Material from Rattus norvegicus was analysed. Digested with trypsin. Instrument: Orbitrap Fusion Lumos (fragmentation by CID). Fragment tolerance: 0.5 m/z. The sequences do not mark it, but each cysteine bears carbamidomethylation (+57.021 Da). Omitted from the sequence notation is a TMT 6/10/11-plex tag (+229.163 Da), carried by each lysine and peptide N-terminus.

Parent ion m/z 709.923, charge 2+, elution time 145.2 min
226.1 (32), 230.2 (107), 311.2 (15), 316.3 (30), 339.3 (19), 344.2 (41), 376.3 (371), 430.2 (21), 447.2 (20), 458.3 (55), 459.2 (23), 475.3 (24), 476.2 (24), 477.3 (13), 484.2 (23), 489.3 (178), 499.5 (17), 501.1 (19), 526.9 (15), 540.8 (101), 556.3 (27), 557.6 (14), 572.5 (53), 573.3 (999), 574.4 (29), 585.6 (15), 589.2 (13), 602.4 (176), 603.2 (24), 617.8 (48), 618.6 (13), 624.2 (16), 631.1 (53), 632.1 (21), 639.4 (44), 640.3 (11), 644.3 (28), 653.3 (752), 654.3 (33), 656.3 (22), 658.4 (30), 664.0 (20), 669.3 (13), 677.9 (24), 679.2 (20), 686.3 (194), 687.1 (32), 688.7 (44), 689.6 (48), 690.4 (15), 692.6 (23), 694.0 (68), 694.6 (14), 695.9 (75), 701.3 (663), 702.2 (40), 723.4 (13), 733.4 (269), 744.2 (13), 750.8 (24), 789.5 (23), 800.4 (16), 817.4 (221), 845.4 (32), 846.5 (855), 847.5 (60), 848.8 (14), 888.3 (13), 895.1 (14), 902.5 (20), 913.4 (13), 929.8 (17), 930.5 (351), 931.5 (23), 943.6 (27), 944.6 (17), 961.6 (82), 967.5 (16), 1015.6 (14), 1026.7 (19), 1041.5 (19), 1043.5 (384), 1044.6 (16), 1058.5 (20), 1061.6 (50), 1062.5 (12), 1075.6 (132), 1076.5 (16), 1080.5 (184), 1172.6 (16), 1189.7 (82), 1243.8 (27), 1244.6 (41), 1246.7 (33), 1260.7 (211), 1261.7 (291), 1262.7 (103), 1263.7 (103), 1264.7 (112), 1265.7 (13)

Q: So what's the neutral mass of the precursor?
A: 1417.831 Da, which is the difference m/z − 1.00728 multiplied by 2.

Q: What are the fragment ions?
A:
a1: 316.3
b1: 344.2
y1: 376.3
a2: 430.2
b2: 458.3
b2 13C: 459.2
y2: 489.3
b3-NH3: 556.3
b3: 573.3
b3 13C: 574.4
y3: 602.4
a4: 658.4
b4: 686.3
precursor-H2O²⁺: 701.3
y4: 733.4
a5: 789.5
b5: 817.4
y5: 846.5
y5 13C: 847.5
a6: 902.5
b6: 930.5
b6 13C: 931.5
y6-H2O: 943.6
y6: 961.6
b7: 1043.5
b7 13C: 1044.6
y7-NH3: 1058.5
y7: 1075.6
y7 13C: 1076.5

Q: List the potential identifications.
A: {"NNDIMLIK": "confident"}

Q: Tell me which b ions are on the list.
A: b1, b2, b3, b4, b5, b6 and b7.

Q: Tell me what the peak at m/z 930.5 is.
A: Ion b6 is the peak at m/z 930.5: the first 6 residues (NNDIML), charge 1+.

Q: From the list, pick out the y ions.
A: y1, y2, y3, y4, y5, y6 and y7.

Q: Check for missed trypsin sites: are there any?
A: No.